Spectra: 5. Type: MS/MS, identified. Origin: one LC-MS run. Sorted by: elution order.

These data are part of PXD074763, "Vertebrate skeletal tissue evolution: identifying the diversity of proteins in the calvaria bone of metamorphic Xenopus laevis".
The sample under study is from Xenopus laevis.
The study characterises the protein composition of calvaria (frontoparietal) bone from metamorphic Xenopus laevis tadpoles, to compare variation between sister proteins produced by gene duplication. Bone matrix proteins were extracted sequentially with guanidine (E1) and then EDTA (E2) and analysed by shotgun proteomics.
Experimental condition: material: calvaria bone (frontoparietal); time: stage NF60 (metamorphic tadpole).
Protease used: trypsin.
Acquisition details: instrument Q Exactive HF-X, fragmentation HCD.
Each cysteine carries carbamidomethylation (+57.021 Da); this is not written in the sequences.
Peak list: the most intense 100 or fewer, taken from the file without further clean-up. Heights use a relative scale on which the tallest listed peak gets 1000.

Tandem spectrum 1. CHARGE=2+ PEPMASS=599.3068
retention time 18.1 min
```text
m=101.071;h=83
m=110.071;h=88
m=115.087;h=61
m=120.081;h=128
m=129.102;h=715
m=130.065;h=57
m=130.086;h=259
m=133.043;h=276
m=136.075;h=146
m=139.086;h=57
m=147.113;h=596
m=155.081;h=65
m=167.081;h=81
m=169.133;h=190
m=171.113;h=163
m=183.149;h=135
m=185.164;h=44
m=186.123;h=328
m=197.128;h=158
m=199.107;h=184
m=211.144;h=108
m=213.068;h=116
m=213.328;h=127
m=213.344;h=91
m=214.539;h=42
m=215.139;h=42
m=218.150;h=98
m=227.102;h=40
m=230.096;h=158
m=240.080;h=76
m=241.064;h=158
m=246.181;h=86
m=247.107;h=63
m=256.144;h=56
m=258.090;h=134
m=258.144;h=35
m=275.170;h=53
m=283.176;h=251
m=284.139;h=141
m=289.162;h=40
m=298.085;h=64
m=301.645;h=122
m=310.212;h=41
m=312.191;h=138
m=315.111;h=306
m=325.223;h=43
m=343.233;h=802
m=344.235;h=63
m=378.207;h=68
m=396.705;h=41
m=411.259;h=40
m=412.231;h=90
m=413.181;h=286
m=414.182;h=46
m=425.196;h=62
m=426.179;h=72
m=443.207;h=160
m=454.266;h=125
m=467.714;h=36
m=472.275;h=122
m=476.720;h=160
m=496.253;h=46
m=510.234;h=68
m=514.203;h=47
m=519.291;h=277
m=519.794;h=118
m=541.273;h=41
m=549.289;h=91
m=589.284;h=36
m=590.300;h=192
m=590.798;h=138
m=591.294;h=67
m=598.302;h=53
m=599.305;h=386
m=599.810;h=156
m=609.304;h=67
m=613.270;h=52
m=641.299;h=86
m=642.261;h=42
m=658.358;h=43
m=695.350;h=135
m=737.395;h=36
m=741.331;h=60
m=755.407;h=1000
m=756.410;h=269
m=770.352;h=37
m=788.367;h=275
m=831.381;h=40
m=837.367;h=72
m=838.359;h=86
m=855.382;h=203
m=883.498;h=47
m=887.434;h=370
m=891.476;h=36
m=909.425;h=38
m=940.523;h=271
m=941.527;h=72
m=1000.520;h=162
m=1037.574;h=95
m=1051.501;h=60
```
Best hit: CPGKPWEPVK, probability 99%
Cleavages seen: 9 of 9
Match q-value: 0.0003
From protein: T-kininogen 1 isoform X1 (kng1.S, A0A8J1KTU5)
Ions assigned: y6 at 755.407 | y3 at 343.233 | y1-H2O at 129.102 | y1 at 147.113 | precursor++ at 599.305 | internal GK at 186.123 | b3 at 315.111 | internal PWE at 413.181 | y9++ at 519.291 | a1 at 133.043 | y8 at 940.523 | y6 isotope at 756.410 | y1-NH3 at 130.086 | internal PGK at 283.176 | b7 at 855.382 | precursor-H2O++ at 590.300 | internal PV-CO at 169.133 | internal EP-CO at 199.107 | b8++ at 476.720 | b4 at 443.207 | internal PV at 197.128 | a2 at 230.096 | precursor++ isotope at 599.810 | internal PW at 284.139 | precursor-H2O++ isotope at 590.798 | internal PGKPWE at 695.350 | b2 at 258.090 | y4-H2O at 454.266 | y4 at 472.275 | y9++ isotope at 519.794 | y9 at 1037.574 | internal KPW at 412.231 | y2 at 246.181 | b7-NH3 at 838.359 | b2-H2O at 240.080 | b4-NH3 at 426.179 | y8 isotope at 941.527 | b7-H2O at 837.367 | y6++ at 378.207 | internal PWEP at 510.234 | internal PWEPV at 609.304 | internal PG at 155.081 | y3 isotope at 344.235 | b4-H2O at 425.196 | b9 at 1051.501 | internal PW-CO at 256.144 | y7 at 883.498 | internal PWE isotope at 414.182 | y5 at 658.358 | y3-H2O at 325.223 | internal KPWE at 541.273 | internal EP at 227.102 | y6-H2O at 737.395 | b8-H2O++ at 467.714

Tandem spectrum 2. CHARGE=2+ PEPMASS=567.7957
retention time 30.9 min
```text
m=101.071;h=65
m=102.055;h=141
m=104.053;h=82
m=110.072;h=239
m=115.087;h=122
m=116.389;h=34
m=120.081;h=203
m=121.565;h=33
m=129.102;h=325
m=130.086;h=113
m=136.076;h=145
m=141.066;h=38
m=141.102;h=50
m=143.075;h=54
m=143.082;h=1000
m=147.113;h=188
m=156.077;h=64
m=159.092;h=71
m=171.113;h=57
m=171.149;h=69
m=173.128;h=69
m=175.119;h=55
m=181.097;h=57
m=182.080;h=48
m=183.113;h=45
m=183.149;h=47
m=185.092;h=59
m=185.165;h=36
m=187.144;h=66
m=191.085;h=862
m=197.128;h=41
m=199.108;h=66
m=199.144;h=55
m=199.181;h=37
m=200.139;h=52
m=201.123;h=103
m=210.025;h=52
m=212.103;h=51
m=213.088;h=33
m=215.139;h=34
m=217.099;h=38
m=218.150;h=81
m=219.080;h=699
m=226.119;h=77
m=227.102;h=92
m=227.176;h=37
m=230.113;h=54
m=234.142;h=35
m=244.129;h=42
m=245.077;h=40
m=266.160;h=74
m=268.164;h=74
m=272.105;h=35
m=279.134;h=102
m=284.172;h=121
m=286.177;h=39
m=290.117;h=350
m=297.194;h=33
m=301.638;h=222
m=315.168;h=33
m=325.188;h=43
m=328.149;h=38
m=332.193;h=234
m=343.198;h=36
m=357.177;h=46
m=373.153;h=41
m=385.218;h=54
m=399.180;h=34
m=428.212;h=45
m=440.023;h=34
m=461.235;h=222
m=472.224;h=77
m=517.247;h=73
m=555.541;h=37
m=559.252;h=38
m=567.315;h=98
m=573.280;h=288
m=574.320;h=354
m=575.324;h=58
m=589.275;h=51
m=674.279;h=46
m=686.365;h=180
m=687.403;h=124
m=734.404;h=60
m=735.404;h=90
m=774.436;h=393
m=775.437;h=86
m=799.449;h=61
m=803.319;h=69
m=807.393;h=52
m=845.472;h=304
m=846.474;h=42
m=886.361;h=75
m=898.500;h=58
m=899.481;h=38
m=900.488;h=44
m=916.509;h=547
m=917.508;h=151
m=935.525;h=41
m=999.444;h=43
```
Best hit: SMAASILENAK, probability 99%
Cleavages seen: 9 of 10
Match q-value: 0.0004
From protein: Resistin-like beta (retn.1.S, A0A310UEM8)
Ions assigned: internal AA at 143.082 | a2 at 191.085 | b2 at 219.080 | y9 at 916.509 | y7 at 774.436 | y5 at 574.320 | b3 at 290.117 | y1-H2O at 129.102 | y8 at 845.472 | y3 at 332.193 | y4 at 461.235 | y1 at 147.113 | y9 isotope at 917.508 | immonium E at 102.055 | y6 at 687.403 | internal AA-CO at 115.087 | y1-NH3 at 130.086 | y2-NH3 at 201.123 | y7 isotope at 775.437 | immonium M at 104.053 | y2 at 218.150 | y9-H2O at 898.500 | y5 isotope at 575.324 | internal AAS at 230.113 | y2-H2O at 200.139 | internal AAS-H2O at 212.103 | internal LEN at 357.177 | internal LENA at 428.212 | y9-NH3 isotope at 900.488 | y8 isotope at 846.474 | y9-NH3 at 899.481 | internal IL-CO at 199.181 | internal IL at 227.176 | internal AASI at 343.198 | b3-H2O at 272.105 | y3-NH3 at 315.168

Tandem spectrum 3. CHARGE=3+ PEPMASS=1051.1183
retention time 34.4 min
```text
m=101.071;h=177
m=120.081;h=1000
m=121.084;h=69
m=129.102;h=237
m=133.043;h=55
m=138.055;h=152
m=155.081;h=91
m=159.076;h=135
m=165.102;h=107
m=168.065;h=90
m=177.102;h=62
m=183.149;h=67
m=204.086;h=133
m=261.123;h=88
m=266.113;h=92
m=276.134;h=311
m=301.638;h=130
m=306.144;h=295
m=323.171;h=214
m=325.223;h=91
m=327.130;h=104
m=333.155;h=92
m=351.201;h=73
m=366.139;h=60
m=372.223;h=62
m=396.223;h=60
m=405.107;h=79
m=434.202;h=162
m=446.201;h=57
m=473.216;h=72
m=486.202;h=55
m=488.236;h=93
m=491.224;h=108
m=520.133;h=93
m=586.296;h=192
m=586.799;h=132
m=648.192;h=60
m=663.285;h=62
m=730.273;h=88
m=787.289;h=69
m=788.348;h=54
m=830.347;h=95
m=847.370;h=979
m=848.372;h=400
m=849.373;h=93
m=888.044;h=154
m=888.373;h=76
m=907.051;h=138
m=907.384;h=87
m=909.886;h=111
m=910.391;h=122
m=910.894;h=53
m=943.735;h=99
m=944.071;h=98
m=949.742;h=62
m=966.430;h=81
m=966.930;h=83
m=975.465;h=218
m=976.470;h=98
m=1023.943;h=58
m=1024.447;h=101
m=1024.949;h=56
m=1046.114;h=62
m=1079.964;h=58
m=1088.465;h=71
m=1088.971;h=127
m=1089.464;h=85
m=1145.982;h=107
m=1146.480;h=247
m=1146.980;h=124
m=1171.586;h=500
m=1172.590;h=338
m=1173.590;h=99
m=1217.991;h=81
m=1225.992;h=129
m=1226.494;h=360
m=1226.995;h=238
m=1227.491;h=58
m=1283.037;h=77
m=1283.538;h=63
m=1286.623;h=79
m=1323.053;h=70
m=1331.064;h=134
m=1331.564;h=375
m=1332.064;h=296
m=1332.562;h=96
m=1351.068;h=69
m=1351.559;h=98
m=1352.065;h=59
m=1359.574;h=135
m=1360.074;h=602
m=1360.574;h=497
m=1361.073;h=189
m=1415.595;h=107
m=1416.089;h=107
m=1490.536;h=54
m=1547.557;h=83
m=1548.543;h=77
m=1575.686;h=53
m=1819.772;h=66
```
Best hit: TGFQGPLCDEDINECEDPVKPSGGCNQK, probability 99%
Cleavages seen: 16 of 27
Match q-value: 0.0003
From protein: Vitamin K-dependent protein S (pros1.L, A0A8J0UCB6)
Ions assigned: immonium F at 120.081 | y8 at 847.370 | y11 at 1171.586 | y8 isotope at 848.372 | y23++ isotope at 1331.564 | y21++ isotope at 1226.494 | y11 isotope at 1172.590 | internal FQ at 276.134 | y23++ 2nd isotope at 1332.064 | b3 at 306.144 | y20++ isotope at 1146.480 | y21++ 2nd isotope at 1226.995 | y1-H2O at 129.102 | y9 at 975.465 | y11++ at 586.296 | immonium Q at 101.071 | b4 at 434.202 | b2 at 159.076 | y24++ at 1359.574 | y23++ at 1331.064 | y11++ isotope at 586.799 | y21++ at 1225.992 | y19++ isotope at 1088.971 | y20++ 2nd isotope at 1146.980 | y16++ isotope at 910.391 | y16++ at 909.886 | b5 at 491.224 | y20++ at 1145.982 | y18++ isotope at 1024.447 | y11 2nd isotope at 1173.590 | y9 isotope at 976.470 | y24-NH3++ isotope at 1351.559 | y23++ 3rd isotope at 1332.562 | y8-NH3 at 830.347 | y9++ at 488.236 | y8 2nd isotope at 849.373 | internal CDED at 520.133 | internal GFQ at 333.155 | internal PVK at 325.223 | internal GP at 155.081 | internal PLCDED at 730.273 | y19++ 2nd isotope at 1089.464 | y17++ isotope at 966.930 | y17++ at 966.430 | internal CDE at 405.107 | y12 at 1286.623 | b5-H2O at 473.216 | y19++ at 1088.465 | immonium F isotope at 121.084 | y24-NH3++ at 1351.068 | y6 at 663.285 | internal QGPL at 396.223 | y24-NH3++ 2nd isotope at 1352.065 | y21++ 3rd isotope at 1227.491 | y18++ at 1023.943 | y18++ 2nd isotope at 1024.949 | internal PLCD at 486.202 | immonium C(cam) at 133.043 | y14++ at 788.348 | y16++ 2nd isotope at 910.894 | y14 at 1575.686

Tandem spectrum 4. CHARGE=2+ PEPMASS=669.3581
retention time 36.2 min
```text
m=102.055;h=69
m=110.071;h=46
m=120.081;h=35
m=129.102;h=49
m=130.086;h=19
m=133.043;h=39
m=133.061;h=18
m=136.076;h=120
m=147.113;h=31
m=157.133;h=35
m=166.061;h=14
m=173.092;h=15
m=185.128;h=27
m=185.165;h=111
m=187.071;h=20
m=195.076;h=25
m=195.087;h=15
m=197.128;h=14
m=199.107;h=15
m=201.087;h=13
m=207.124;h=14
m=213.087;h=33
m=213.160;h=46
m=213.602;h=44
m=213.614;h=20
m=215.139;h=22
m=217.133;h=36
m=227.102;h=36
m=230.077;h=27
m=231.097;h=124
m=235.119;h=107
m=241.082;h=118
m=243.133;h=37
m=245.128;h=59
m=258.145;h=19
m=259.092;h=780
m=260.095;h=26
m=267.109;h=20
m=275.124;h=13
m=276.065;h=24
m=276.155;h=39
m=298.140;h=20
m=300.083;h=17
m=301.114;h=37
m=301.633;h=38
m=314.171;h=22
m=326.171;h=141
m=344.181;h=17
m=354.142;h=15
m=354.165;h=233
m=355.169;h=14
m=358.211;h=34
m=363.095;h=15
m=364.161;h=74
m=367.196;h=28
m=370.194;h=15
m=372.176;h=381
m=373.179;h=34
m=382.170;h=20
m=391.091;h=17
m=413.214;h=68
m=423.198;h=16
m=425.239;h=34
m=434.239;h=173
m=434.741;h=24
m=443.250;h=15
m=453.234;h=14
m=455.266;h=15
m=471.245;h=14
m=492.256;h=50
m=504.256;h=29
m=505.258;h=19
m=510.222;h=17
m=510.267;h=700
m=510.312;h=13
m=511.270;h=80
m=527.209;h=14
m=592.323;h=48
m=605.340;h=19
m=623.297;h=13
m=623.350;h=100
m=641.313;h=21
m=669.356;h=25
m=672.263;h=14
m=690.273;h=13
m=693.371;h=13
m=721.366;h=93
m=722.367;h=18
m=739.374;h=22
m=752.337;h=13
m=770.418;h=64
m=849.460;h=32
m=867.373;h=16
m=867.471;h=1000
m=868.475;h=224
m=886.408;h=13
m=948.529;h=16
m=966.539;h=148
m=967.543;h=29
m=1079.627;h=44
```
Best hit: EEIVPFLPHEK, probability 99%
Cleavages seen: 9 of 10
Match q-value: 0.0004
Ions assigned: y7 at 867.471 | b2 at 259.092 | y4 at 510.267 | b3 at 372.176 | b3-H2O at 354.165 | y7 isotope at 868.475 | y7++ at 434.239 | y8 at 966.539 | a2 at 231.097 | b2-H2O at 241.082 | internal IV-CO at 185.165 | internal PH at 235.119 | y5 at 623.350 | internal PFLPHE at 721.366 | y4 isotope at 511.270 | internal PHE at 364.161 | a1 at 102.055 | y3 at 413.214 | y6 at 770.418 | internal PF at 245.128 | y4-H2O at 492.256 | y1-H2O at 129.102 | internal PFLPH at 592.323 | internal IV at 213.160 | immonium H at 110.071 | y9 at 1079.627 | y2 at 276.155 | internal EI at 243.133 | internal PF-CO at 217.133 | immonium F at 120.081 | b3 isotope at 373.179 | internal PFL at 358.211 | y7-H2O at 849.460 | y1 at 147.113 | y8 isotope at 967.543 | b2 isotope at 260.095 | precursor++ at 669.356 | y7++ isotope at 434.741 | internal EI-CO at 215.139 | internal HE at 267.109 | y5-H2O at 605.340 | y1-NH3 at 130.086 | y2-H2O at 258.145 | internal PFLPHE isotope at 722.367 | a3 at 344.181 | y8-H2O at 948.529 | internal PFLP at 455.266 | a4 at 443.250 | b3-H2O isotope at 355.169 | internal VP at 197.128 | b4 at 471.245 | b4-H2O at 453.234 | internal PH-CO at 207.124

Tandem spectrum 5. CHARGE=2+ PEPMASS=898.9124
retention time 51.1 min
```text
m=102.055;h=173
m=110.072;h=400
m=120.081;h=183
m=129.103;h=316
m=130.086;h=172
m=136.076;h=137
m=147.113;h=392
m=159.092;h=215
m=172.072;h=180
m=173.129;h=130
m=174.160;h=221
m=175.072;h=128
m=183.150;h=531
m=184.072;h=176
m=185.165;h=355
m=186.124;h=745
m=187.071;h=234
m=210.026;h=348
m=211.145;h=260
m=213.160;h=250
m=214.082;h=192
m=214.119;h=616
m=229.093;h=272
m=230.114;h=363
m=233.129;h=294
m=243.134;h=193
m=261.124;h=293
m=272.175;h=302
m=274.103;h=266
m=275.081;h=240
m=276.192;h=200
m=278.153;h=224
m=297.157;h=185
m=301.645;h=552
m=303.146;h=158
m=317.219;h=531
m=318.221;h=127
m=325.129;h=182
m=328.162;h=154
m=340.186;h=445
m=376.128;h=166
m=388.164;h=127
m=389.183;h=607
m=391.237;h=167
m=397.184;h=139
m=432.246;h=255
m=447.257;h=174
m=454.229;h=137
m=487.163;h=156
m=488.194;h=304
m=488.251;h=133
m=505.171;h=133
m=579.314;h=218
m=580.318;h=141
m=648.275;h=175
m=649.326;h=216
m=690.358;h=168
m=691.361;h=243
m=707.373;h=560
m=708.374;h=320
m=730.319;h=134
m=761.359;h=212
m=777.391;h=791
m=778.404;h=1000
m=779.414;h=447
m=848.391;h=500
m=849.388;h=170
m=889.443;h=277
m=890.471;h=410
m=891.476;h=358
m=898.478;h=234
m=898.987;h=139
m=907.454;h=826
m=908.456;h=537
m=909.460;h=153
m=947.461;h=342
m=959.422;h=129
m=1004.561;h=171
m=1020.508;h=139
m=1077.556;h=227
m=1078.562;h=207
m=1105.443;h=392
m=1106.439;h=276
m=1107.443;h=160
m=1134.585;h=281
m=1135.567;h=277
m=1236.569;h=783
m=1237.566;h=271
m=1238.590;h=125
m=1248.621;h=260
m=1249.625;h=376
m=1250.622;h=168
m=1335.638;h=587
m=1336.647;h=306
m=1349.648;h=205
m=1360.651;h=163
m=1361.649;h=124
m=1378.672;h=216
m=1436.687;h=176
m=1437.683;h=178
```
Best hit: SSGESITDEEIEELMK, probability 90%
Cleavages seen: 9 of 15
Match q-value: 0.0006
Ions assigned: y10 at 1236.569 | y1 at 147.113 | y1-H2O at 129.103 | y2-NH3 at 261.124 | y10 isotope at 1237.566 | y2 at 278.153 | y5 at 649.326 | y11 at 1349.648 | b3-H2O at 214.082 | y12 isotope at 1437.683 | y12 at 1436.687 | immonium E at 102.055 | y1-NH3 at 130.086 | y3 at 391.237 | y8 at 1020.508 | b2 at 175.072
Probably co-isolated: NVNCIEM[Oxidation]GGNPLENGGIEAGAFDGLK/3 at m/z 898.08, with b2 at 214.119 | y3 at 317.219 | b3 at 328.162 | y4 at 432.246 | b4 at 488.194 | y5 at 579.314 | y7 at 707.373 | b6 at 730.319 | y9 at 907.454 | y11 at 1077.556 | b10 at 1105.443 | y12 at 1134.585 | y13 at 1248.621